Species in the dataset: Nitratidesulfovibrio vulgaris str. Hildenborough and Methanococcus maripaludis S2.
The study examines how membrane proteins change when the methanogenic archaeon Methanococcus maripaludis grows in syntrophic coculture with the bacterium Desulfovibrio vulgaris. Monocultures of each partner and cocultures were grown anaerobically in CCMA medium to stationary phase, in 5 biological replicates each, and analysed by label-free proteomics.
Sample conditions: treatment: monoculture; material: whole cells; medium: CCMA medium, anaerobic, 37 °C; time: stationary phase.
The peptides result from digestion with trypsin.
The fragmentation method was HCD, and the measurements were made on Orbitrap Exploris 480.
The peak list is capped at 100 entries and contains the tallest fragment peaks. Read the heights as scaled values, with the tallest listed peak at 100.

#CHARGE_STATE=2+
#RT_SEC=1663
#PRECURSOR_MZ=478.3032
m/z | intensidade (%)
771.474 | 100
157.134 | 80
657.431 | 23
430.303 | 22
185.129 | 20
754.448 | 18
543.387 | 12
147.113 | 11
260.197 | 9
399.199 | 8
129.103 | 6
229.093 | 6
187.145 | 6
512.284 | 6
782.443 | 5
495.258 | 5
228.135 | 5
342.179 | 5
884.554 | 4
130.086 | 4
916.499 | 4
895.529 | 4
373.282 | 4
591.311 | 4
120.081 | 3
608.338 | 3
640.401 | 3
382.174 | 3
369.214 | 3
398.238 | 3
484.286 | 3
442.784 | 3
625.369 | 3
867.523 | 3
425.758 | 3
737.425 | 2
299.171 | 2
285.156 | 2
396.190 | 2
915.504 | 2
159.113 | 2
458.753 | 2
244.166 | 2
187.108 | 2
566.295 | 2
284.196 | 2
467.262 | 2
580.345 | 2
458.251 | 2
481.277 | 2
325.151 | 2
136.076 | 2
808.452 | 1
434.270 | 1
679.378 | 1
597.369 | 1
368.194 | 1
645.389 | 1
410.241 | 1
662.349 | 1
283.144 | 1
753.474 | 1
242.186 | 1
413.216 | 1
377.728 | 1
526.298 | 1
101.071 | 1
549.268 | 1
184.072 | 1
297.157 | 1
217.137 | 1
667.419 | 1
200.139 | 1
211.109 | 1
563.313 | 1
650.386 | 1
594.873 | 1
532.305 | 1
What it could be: {"ALNNLGLLK": "secure, 99%"}
Calculated mass: 954.5862 Da
Mass error: +5.9 ppm
Intensity explained: 78%
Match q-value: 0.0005
Protein's organism: Methanococcus maripaludis
Measured neutral mass: 954.592 Da
Specificity: one end was not made by the enzyme
Order taken from the database: none
Matched peaks: 129.103 (y1-H2O), 130.086 (y1-NH3), 147.113 (y1), 157.134 (a2), 185.129 (b2), 200.139 (internal LN-CO), 228.135 (internal LN), 229.093 (internal NN), 242.186 (y2-H2O), 260.197 (y2), 284.196 (internal LGL), 285.156 (internal NLG), 299.171 (b3), 342.179 (internal LNN), 373.282 (y3), 377.728 (y7-NH3 2+), 396.190 (b4-NH3), 398.238 (internal NLGL), 399.199 (internal NNLG), 413.216 (b4), 430.303 (y4), 434.270 (y8-NH3 2+), 442.784 (y8 2+), 526.298 (b5), 543.387 (y5), 566.295 (b6-NH3), 640.401 (y6-NH3), 657.431 (y6), 679.378 (b7-NH3), 754.448 (y7-NH3), 771.474 (y7), 884.554 (y8)